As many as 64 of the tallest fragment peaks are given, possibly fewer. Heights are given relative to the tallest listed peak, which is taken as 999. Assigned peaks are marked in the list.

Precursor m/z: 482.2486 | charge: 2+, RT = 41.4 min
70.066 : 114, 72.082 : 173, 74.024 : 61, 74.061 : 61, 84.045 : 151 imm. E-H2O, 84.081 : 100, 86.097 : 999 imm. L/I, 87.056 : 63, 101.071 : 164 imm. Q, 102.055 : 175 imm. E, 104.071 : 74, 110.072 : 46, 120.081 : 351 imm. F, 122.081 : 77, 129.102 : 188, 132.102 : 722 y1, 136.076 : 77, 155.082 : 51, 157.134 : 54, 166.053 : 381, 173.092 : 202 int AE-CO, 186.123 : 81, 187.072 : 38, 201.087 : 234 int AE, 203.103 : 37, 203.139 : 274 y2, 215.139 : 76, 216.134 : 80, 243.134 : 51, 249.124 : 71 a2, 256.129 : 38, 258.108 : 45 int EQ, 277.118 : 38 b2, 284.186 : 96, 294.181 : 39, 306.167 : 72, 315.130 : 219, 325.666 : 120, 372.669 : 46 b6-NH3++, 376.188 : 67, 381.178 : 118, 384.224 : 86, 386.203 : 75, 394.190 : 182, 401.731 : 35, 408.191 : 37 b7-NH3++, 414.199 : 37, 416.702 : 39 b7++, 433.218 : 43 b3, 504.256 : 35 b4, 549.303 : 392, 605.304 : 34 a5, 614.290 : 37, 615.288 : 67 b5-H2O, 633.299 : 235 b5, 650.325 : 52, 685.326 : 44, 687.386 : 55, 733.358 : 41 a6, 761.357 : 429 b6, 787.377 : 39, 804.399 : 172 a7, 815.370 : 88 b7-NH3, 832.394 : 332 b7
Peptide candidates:
* FERAEQAL	99%
Elemental formula: C42H66N12O14
Precursor error: +0.5 ppm
Intensity explained: 58%
Cleavages seen: 6 of 7
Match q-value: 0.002
Residues the ladder does not order: F1-E2

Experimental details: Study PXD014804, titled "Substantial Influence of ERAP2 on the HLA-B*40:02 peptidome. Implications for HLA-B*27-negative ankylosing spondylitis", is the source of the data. Origin (species): Homo sapiens. Experimental condition: strain: HMy2.C1R transfected with HLA-B*40:02; material: B lymphoblastoid cells; extract: HLA class I-bound peptides (W6/32 immunoaffinity, acid elution). Take into account that no protease digestion was applied to these peptides. Precursors were fragmented using HCD; instrument: Q Exactive.